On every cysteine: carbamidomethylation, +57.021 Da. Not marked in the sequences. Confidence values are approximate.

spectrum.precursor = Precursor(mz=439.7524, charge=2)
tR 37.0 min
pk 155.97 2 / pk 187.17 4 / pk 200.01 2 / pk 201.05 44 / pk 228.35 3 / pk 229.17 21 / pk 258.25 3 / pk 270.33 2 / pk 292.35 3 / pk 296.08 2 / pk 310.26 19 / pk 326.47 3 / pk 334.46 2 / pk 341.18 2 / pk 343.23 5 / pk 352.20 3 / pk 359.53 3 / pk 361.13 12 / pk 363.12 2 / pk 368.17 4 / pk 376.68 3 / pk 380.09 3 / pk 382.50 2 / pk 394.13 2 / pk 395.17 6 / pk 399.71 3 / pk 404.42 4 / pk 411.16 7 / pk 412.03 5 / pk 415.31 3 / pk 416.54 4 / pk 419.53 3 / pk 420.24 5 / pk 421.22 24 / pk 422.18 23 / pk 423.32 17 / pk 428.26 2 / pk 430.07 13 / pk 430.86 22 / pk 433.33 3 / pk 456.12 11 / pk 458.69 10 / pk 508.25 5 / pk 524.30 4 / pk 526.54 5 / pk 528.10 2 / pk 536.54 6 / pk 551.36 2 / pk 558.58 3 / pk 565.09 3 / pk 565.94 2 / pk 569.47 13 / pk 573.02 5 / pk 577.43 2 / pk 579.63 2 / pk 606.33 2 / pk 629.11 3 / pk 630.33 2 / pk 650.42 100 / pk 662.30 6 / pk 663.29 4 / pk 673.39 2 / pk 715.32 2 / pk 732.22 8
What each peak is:
310.26  y2
423.32  y3
650.42  y5
229.17  b2
343.23  b3
569.47  b5
551.36  b5-H2O
201.05  a2
430.86  precursor-H2O++
Best match: N(+0.98)INILYK (confidence 98%)
Mods: deamidation on N1
Molecular formula: C41H67N9O12
Error: -0.8 ppm
Intensity explained: 48%
Bond coverage: 4 of 6
Measured neutral mass: 877.490 Da

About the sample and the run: Species of origin: Verticillium longisporum. Recorded for this sample: strain: Vl43; material: culture supernatant (exoproteome); medium: simulated xylem medium; time: 4 days in test medium after 4 days pre-culture. The protein sample was treated with trypsin for digestion. The instrument in this experiment was LTQ Orbitrap Velos; ions were fragmented by CID. The fragment scans are low resolution (about ±0.5 m/z).